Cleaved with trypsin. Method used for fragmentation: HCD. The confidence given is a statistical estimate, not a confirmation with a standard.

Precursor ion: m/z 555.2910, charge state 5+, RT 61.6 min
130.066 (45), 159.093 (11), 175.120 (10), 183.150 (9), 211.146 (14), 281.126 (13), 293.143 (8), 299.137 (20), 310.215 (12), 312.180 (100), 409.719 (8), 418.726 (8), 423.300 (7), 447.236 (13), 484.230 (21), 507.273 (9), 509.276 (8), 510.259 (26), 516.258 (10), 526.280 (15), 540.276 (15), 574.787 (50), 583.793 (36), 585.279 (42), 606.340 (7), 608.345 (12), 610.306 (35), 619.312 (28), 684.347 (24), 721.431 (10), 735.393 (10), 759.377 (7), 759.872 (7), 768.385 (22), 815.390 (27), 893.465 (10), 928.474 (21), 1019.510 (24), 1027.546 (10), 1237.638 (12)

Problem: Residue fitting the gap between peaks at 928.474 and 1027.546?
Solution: The step is 99.072; valine (V) has residue mass 99.068 and matches it.

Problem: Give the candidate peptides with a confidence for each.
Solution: GSRPHSLTGWSAPSNPLVIMVTGN(+0.98)HR
Chance of being right: 0.99

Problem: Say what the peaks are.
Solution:
imm W: 159.093
y_1: 175.120
internal PL-CO: 183.150
internal PL: 211.146
internal PSN-H2O: 281.126
y_5^2: 293.143
internal PSN: 299.137
internal PLV: 310.215
y_2: 312.180
b_8-H2O^2: 409.719
b_8^2: 418.726
internal PLVI: 423.300
b_9^2: 447.236
y_4: 484.230
internal PSNPL: 509.276
b_10^2: 540.276
b_11-H2O^2: 574.787
b_11^2: 583.793
y_5: 585.279
internal PSNPLV: 608.345
b_12-H2O^2: 610.306
b_12^2: 619.312
y_6: 684.347
b_7: 735.393
b_15-H2O^2: 759.377
y_7: 815.390
b_9: 893.465
y_8: 928.474
y_9: 1027.546